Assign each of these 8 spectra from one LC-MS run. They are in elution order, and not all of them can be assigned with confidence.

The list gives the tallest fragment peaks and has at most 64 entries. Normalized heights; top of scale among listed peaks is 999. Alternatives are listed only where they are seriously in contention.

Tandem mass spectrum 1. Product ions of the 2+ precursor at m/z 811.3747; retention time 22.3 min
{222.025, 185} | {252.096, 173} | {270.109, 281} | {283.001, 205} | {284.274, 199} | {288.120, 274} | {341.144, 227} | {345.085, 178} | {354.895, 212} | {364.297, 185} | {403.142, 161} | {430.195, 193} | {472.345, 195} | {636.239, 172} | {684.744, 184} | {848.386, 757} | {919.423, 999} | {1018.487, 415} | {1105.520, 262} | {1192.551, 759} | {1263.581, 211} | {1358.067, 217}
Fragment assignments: 848.386 = y9; 919.423 = y10; 1018.487 = y11; 1105.520 = y12; 1192.551 = y13; 1263.581 = y14; 288.120 = b3; 430.195 = b5; 270.109 = b3-H2O; 341.144 = b4-H2O
Top hit: ASEAASSVAGDQSASGAR 90%
PTMs: none | Formula: C62H104N22O29 | Theoretical neutral mass: 1620.7340 Da | Matched intensity: 66% | Species: Chaetomium thermophilum | Stretches of unproven order: A1-E3, G10-R18

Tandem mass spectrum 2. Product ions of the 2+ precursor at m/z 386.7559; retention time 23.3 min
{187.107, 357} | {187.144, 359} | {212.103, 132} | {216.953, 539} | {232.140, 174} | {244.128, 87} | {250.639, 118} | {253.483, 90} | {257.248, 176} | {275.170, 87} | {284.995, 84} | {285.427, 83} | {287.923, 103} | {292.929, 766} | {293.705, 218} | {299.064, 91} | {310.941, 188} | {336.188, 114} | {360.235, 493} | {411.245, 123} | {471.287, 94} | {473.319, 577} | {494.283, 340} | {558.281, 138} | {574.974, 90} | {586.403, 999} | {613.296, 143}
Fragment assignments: 232.140 = y2; 360.235 = y3; 473.319 = y4; 586.403 = y5; 293.705 = y5 2+; 187.107 = b2
Top hit: SVLLKGR 99%
PTMs: none | Formula: C34H65N11O9 | Theoretical neutral mass: 771.4967 Da | Matched intensity: 42% | Species: Chaetomium thermophilum | Stretches of unproven order: S1-V2, G6-R7

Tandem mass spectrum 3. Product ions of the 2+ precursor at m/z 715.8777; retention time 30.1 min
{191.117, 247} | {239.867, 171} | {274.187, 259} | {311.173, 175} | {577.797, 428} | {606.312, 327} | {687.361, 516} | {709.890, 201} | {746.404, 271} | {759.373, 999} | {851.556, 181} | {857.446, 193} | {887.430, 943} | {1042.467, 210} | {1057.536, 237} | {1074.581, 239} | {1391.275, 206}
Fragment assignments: 746.404 = y7; 1074.581 = y10; 857.446 = b8; 1057.536 = y10-NH3
Top hit: EVQSLQATNAELK 90%
PTMs: none | Formula: C60H103N17O23 | Theoretical neutral mass: 1429.7413 Da | Matched intensity: 16% | Species: Chaetomium thermophilum | Stretches of unproven order: E1-Q3, S4-Q6, A7-T8, N9-K13

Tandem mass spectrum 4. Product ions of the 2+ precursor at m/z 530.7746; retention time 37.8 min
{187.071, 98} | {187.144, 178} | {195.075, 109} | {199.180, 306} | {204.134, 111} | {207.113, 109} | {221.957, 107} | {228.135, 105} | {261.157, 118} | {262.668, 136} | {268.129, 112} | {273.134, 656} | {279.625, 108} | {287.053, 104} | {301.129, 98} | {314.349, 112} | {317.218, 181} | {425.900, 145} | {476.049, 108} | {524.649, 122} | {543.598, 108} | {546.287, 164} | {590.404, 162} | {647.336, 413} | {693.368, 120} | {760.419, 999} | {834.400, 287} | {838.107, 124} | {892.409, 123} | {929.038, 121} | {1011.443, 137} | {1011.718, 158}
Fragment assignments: 317.218 = y3; 546.287 = y5; 647.336 = y6; 760.419 = y7; 301.129 = b2; 273.134 = a2
Top hit: NWLTDNGLK 99%
PTMs: none | Formula: C47H73N13O15 | Theoretical neutral mass: 1059.5349 Da | Matched intensity: 42% | Species: Chaetomium thermophilum | Stretches of unproven order: N1-W2, D5-N6, G7-K9

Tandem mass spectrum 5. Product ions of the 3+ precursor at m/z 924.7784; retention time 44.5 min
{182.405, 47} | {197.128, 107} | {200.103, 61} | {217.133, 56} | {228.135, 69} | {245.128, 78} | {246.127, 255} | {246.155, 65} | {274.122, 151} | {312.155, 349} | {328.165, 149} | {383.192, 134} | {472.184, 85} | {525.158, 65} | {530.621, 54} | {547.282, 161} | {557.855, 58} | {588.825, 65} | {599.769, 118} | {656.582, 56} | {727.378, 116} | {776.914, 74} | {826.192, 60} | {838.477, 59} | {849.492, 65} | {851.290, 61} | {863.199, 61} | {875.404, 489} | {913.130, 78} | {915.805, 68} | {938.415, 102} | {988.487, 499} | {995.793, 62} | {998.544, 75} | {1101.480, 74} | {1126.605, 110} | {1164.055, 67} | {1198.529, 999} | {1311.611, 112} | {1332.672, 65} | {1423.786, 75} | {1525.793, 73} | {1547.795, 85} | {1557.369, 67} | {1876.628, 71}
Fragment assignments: 246.155 = y2; 938.415 = y7; 1101.480 = y8; 1198.529 = y9; 599.769 = y9 2+; 1311.611 = y10; 875.404 = b9; 988.487 = b10; 217.133 = int(PF-CO); 245.128 = int(PF); 274.122 = int(AAM); 383.192 = int(GDLP)
Top hit: RAAMATTGDLPFTQLPYQC(+57.02)FQEAR 90%
PTMs: carbamidomethylation on C19 | Formula: C121H186N34O37S2 | Theoretical neutral mass: 2771.3160 Da | Matched intensity: 49% | Species: Chaetomium thermophilum | Stretches of unproven order: R1-D9, P11-Q14, Q18-E22, A23-R24

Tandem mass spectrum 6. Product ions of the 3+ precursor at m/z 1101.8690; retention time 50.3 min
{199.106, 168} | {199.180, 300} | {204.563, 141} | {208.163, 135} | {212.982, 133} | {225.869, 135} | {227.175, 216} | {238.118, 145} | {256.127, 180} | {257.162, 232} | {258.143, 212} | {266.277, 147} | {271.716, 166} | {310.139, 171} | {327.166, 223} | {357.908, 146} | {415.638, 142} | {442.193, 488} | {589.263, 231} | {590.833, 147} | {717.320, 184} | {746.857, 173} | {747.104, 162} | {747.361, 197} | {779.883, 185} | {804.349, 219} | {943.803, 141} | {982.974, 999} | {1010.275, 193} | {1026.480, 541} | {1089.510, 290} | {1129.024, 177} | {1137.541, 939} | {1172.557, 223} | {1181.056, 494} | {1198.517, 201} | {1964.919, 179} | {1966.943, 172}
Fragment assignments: 746.857 = y14 2+; 982.974 = y18 2+; 1137.541 = y21 2+; 1181.056 = y22 2+; 1026.480 = y29 3+; 227.175 = b2; 257.162 = y2-H2O; 258.143 = y2-NH3; 1129.024 = y21-NH3 2+; 199.180 = a2; 199.106 = int(PT); 238.118 = int(PTG-H2O); 256.127 = int(PTG); 310.139 = int(PPD); 327.166 = int(PTGA); 442.193 = int(PTGAD); 589.263 = int(PTGADF); 747.361 = y14 2+ isotope
Top hit: LIPTGADFQSPPDPFIDEGARDNAANYGVQK 60%

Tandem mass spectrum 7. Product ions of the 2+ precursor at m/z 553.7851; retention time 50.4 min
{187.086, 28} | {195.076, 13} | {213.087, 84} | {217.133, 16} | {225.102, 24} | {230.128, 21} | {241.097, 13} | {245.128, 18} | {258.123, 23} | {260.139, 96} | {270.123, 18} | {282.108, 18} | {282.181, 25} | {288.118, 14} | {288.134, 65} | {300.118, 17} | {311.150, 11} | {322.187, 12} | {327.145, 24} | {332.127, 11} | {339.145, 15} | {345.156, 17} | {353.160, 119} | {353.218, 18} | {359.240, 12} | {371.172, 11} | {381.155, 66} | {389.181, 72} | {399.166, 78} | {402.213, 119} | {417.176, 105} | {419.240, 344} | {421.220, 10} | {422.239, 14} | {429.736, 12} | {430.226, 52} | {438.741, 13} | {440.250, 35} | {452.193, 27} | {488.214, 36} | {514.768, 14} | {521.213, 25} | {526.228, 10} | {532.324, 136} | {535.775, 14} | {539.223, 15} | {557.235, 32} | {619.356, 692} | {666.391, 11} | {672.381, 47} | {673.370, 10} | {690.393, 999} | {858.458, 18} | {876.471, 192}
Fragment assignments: 322.187 = y2; 419.240 = y3; 532.324 = y4; 619.356 = y5; 690.393 = y6; 876.471 = y7; 438.741 = y7 2+; 417.176 = b3; 488.214 = b4; 402.213 = y3-NH3; 672.381 = y6-H2O; 673.370 = y6-NH3; 858.458 = y7-H2O; 429.736 = y7-H2O 2+; 430.226 = y7-NH3 2+; 213.087 = b2-H2O; 399.166 = b3-H2O; 557.235 = b5-H2O; 389.181 = a3; 217.133 = int(PF-CO); 230.128 = int(WA-CO); 245.128 = int(PF); 258.123 = int(WA); 260.139 = int(TW-CO); 270.123 = int(TW-H2O); 288.134 = int(TW); 327.145 = int(WAS-H2O); 345.156 = int(WAS)
Top hit: (+42.01)-STWASLPFR 99%
PTMs: acetylation on the N-terminus | Formula: C52H75N13O14 | Theoretical neutral mass: 1105.5556 Da | Matched intensity: 85% | Species: Chaetomium thermophilum | Stretches of unproven order: S1-T2, F8-R9

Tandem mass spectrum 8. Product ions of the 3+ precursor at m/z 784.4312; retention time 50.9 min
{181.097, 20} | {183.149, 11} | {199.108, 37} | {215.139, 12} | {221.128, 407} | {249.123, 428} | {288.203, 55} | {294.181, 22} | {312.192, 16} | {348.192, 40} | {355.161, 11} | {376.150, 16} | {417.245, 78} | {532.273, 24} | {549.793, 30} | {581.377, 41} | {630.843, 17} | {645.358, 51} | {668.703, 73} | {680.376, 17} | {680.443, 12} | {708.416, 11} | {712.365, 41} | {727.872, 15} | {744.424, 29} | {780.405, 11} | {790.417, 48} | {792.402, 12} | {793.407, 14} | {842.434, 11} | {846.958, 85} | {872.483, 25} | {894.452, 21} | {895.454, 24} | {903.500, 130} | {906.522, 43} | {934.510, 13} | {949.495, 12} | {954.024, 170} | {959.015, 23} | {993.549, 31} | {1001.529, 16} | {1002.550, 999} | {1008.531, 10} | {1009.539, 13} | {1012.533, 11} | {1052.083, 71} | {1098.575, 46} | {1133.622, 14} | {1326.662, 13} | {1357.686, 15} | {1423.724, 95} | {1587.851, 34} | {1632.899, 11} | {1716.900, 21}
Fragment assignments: 288.203 = y2; 417.245 = y3; 532.273 = y4; 645.358 = y5; 744.424 = y6; 872.483 = y7; 1001.529 = y8; 1098.575 = y9; 549.793 = y9 2+; 1326.662 = y11; 1423.724 = y12; 712.365 = y12 2+; 790.417 = y13 2+; 846.958 = y14 2+; 903.500 = y15 2+; 954.024 = y16 2+; 1002.550 = y17 2+; 668.703 = y17 3+; 1052.083 = y18 2+; 249.123 = b2; 348.192 = b3; 993.549 = y17-H2O 2+; 959.015 = b17-H2O 2+; 221.128 = a2; 181.097 = int(PT-H2O); 199.108 = int(PT); 215.139 = int(TL); 294.181 = int(PTL-H2O); 312.192 = int(PTL); 355.161 = int(PEQ); 581.377 = int(PTLLR)
Top hit: TFVPTLLRPPMPEQVIDELR 99%
PTMs: none | Formula: C107H175N27O30S | Theoretical neutral mass: 2350.2719 Da | Matched intensity: 89% | Species: Chaetomium thermophilum | Stretches of unproven order: T1-F2, P10-M11, L19-R20

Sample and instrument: The sample under study is from Thermochaetoides thermophila. Mitochondrial complex I was purified from the thermophilic fungus Chaetomium thermophilum for a cryo-EM structure study. A single proteomic run checks the protein composition of the purified complex. Experimental condition: material: purified mitochondrial complex I. The sample was digested using trypsin. The measurements used Orbitrap Fusion Lumos as the mass spectrometer and HCD for fragmentation.